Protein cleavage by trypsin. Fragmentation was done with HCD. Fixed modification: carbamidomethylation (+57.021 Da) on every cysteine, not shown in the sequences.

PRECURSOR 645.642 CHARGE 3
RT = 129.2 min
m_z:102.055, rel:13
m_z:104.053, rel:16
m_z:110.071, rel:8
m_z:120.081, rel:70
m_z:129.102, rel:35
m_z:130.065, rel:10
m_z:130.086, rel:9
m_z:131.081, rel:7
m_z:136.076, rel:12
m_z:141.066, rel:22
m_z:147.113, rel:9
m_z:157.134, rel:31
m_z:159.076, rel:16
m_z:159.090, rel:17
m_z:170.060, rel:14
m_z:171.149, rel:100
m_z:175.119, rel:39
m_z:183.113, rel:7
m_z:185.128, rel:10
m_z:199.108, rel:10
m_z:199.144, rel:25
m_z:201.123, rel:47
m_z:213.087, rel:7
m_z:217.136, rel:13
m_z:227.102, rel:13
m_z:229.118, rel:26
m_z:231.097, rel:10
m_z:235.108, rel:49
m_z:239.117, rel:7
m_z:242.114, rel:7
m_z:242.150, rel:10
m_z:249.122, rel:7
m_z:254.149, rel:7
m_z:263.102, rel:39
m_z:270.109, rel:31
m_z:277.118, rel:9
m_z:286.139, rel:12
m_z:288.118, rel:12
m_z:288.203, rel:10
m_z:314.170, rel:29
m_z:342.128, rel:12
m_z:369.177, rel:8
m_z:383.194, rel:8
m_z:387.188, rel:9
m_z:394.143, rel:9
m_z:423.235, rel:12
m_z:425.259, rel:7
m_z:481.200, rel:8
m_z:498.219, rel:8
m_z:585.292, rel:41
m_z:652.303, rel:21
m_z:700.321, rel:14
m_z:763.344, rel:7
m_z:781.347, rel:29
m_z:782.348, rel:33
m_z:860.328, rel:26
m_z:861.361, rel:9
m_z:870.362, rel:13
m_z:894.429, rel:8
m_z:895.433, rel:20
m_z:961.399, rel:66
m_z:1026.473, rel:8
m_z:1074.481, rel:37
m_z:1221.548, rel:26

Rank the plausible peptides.
VVDLGTEFLTCDCHLR
Match confidence: very high
Other candidates: n/a

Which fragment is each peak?
171.149 is a2+ | 120.081 is immonium F | 961.399 is y7+ | 585.292 is y4+ | 175.119 is y1+ | 1074.481 is y8+ | 270.109 is int GTE-H2O | 314.170 is b3+ | 1221.548 is y9+ | 199.144 is b2+ | 700.321 is y5+ | 102.055 is immonium E | 288.118 is int GTE | 286.139 is int DLG | 288.203 is y2+ | 387.188 is int DLGT | 110.071 is immonium H | 481.200 is y7++ | 425.259 is y3+